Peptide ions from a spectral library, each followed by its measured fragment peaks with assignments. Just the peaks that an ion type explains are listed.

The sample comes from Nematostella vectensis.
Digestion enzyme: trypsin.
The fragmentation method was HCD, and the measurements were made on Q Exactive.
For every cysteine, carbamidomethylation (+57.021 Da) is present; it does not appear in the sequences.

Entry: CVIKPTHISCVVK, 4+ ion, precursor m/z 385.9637
'110.071': 150 = immonium H
'129.102': 999 = y1-H2O
'130.086': 197 = y1-NH3
'133.043': 92 = a1
'147.113': 272 = y1
'173.129': 28 = y3++
'228.171': 65 = y2-H2O
'232.111': 260 = a2
'246.181': 95 = y2
'251.150': 68 = b4++
'260.107': 136 = b2
'410.215': 32 = b7-NH3++
'418.727': 39 = b7++
'421.730': 62 = y7++
'472.254': 26 = y8++
'505.280': 33 = y4
'509.780': 26 = b9-H2O++
'518.786': 38 = b9++
'520.781': 67 = y9++
'584.823': 28 = y10++
'585.326': 34 = y10++ isotope
'592.311': 92 = y5
'705.394': 31 = y6
How sure: 99%